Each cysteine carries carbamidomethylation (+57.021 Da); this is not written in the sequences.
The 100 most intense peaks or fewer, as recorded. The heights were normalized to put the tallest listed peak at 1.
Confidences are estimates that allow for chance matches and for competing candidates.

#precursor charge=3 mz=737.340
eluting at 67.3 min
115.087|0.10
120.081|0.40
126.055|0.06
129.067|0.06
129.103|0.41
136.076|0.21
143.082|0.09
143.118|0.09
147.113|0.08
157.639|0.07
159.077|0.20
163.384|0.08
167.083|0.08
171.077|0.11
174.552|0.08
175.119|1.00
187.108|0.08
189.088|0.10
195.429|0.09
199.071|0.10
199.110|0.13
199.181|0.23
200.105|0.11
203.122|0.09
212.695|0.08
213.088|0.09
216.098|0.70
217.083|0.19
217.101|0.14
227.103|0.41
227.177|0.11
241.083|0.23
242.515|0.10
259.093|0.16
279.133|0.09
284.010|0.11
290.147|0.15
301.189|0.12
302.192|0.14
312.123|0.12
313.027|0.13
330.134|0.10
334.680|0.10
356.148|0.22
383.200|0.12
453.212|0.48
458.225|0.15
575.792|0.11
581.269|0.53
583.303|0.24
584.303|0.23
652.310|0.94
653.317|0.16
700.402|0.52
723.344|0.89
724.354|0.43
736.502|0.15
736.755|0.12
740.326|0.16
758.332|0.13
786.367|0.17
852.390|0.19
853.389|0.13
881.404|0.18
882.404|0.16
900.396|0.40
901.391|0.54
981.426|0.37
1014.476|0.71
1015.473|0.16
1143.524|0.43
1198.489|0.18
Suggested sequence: [Carbamyl]-VEKEEAGGGISEEEAAQYDR
Chance of being right: 0.90
Alternatives: n/a
Molecular formula: C90H140N26O39
Matched intensity: 36%
Backbone bonds with an ion: 10 of 19
Neutral mass: 2208.998 Da
Fragment annotation: 115.087 a1, 136.076 imm Y, 143.082 b1, 175.119 y1, 290.147 y2, 453.212 y3, 458.225 int(KEEA), 581.269 y4, 652.310 y5, 653.317 y5 iso1, 723.344 y6, 724.354 y6 iso1, 786.367 b7, 852.390 y7, 853.389 y7 iso1, 981.426 y8

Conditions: Sample organism: Homo sapiens. Peptides were produced with trypsin as the protease. Frag. method: HCD.